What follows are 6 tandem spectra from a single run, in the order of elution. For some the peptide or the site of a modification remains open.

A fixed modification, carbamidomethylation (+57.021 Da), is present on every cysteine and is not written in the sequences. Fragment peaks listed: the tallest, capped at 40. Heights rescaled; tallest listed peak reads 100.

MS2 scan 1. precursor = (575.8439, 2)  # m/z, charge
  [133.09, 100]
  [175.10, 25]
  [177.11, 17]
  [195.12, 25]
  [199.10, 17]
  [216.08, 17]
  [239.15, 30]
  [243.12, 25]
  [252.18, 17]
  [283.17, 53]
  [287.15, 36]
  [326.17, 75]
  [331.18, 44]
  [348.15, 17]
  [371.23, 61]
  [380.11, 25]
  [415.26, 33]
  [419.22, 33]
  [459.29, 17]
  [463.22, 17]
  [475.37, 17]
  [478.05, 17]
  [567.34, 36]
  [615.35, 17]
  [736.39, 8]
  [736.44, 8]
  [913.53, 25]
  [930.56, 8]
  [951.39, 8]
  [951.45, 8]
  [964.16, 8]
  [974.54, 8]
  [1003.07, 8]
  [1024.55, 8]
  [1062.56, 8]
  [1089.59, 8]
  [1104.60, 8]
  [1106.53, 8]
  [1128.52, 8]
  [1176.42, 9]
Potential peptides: no reliable match

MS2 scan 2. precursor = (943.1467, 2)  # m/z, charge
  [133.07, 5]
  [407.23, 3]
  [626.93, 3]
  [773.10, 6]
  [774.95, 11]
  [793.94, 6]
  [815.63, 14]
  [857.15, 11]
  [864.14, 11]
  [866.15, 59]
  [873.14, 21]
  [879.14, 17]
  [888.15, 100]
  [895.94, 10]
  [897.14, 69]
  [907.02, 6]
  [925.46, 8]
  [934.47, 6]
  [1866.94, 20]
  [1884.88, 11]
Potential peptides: no reliable match

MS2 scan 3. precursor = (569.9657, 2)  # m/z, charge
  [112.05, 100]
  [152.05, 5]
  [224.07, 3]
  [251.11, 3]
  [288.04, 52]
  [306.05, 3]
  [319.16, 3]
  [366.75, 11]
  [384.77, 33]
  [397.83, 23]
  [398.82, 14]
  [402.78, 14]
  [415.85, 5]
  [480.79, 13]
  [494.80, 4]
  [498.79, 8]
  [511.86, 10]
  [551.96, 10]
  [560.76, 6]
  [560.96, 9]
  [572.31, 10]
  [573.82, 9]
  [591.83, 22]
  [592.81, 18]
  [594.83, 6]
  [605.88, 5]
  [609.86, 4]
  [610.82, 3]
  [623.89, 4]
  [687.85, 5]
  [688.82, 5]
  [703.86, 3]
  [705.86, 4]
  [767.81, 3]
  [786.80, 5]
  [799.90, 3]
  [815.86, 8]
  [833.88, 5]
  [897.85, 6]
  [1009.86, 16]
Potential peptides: not identified

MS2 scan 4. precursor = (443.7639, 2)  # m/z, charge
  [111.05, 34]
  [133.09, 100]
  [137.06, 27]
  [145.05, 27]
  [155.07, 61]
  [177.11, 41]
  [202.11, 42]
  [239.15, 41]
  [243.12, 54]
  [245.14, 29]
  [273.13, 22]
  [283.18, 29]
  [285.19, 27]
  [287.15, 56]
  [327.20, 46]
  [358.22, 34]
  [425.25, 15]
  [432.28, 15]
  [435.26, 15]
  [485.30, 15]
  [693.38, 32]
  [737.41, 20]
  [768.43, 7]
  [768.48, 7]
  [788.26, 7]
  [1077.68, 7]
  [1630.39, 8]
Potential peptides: unidentified

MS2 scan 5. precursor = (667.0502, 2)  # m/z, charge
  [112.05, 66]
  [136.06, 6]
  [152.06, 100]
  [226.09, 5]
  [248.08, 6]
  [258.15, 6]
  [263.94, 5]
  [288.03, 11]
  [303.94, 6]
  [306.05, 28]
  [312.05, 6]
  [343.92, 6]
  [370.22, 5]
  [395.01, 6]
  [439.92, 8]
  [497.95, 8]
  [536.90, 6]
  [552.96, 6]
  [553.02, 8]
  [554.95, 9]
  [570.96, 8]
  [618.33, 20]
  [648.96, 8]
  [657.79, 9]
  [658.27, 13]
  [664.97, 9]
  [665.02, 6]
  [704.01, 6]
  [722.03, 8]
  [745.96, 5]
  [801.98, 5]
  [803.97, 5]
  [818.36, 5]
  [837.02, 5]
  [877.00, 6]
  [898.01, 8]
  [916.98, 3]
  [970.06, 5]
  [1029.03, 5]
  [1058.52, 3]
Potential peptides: unassigned

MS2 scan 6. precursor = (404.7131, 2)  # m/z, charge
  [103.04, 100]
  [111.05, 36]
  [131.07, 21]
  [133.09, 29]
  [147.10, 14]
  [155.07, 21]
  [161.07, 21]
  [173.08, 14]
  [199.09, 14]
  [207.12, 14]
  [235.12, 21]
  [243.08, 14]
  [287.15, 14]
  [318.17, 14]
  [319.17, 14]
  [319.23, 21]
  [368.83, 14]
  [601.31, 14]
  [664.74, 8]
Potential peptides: no reliable match

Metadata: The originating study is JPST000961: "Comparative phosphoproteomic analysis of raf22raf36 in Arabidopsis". This one is from Arabidopsis thaliana. Phosphopeptide-enriched protein digests from Arabidopsis plants analysed by LC-MS/MS on a TripleTOF 5600. The enzyme used for digestion was trypsin. Data acquired on TripleTOF 5600.